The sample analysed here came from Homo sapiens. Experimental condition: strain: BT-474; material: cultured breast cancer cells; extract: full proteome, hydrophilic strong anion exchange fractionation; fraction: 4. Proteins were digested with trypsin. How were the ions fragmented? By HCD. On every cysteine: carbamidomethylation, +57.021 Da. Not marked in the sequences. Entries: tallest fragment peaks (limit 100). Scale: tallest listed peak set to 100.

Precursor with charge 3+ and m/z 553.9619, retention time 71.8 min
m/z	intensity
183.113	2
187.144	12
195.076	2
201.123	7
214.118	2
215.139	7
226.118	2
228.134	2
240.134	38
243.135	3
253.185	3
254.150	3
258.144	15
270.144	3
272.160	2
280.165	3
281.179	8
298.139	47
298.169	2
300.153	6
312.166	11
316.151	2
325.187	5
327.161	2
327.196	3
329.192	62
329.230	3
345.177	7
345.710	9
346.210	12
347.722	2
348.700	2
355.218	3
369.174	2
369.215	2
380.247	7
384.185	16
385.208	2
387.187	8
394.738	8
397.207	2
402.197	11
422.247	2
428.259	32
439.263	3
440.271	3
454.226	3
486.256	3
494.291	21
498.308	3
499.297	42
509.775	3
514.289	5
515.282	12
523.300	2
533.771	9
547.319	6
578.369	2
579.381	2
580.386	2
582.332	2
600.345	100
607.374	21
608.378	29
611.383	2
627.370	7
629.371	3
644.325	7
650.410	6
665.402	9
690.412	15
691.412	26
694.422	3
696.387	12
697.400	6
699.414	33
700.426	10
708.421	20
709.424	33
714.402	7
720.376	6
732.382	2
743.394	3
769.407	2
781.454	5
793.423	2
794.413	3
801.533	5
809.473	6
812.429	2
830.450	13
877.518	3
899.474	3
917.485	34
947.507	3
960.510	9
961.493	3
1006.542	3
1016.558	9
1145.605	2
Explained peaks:
- y3, 329.19
- y4, 428.26
- y5, 499.30
- y6, 600.35
- y7, 699.41
- y8, 830.45
- y9, 917.49
- y10, 1016.56
- y11, 1145.61
- b2, 258.14
- b3, 345.18
- b4, 402.20
- b5, 515.28
- b6, 644.33
- b7, 743.39
- y3-NH3, 312.17
- y6-H2O, 582.33
- y9-H2O, 899.47
- b2-H2O, 240.13
- b3-H2O, 327.16
- b4-H2O, 384.19
- internal-LS-H2O, 183.11
- internal-LS, 201.12
- internal-LE-CO, 215.14
- internal-LE, 243.14
- internal-VPG, 254.15
- internal-VTA, 272.16
- internal-EVS-H2O, 298.14
- internal-GLE, 300.15
- internal-EVS, 316.15
- internal-AVPG, 325.19
- internal-TAVP, 369.22
- internal-SGLE, 387.19
What it could be:
  [Carbamyl]-TLSGLEVSMVTAVPGR (confidence 0.99)
Modifications: carbamylation on the N-terminus
Chemical formula: C70H122N20O24S
Calculated monoisotopic mass: 1658.8662 Da
Error: -1.4 ppm
Explained intensity: 56%
Cleavages seen: 12 of 15
Taxon: Homo sapiens
Measured neutral mass: 1658.864 Da